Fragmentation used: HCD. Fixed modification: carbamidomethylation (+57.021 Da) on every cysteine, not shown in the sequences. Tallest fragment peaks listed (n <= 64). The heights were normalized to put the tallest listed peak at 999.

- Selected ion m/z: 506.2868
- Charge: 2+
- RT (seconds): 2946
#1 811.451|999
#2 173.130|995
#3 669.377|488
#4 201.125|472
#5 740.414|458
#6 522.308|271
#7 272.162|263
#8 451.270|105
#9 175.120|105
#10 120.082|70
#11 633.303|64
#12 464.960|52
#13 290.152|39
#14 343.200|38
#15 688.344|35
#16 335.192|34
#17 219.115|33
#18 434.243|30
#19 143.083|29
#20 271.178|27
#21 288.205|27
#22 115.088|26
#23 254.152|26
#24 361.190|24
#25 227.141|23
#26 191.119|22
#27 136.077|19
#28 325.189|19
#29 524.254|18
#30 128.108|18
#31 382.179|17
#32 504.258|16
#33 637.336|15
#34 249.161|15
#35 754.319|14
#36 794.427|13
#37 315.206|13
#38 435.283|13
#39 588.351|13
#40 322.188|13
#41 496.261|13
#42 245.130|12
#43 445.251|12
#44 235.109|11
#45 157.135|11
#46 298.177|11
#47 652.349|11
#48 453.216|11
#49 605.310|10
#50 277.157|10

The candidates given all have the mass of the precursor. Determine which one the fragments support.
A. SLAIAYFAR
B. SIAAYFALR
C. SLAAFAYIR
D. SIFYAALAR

Final answer: C, SLAAFAYIR. Per candidate, the matched b and y ions number 5 for A, 9 for B, 11 for C and 3 for D.

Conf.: 99%
What each peak is: 115.088: AA-CO internal; 120.082: imm F; 136.077: imm Y; 143.083: AA internal; 173.130: a2; 175.120: y1; 191.119: AF-CO internal; 201.125: b2; 219.115: AF internal; 235.109: AY internal; 249.161: YI-CO internal; 254.152: b3-H2O; 271.178: y2-NH3; 272.162: b3; 277.157: YI internal; 288.205: y2; 290.152: AAF internal; 315.206: a4; 325.189: b4-H2O; 335.192: y5^2+; 343.200: b4; 361.190: AAFA internal; 382.179: FAY internal; 434.243: y3-NH3; 451.270: y3; 453.216: AFAY internal; 522.308: y4; 652.349: y5-NH3; 669.377: y5; 740.414: y6; 794.427: y7-NH3; 811.451: y7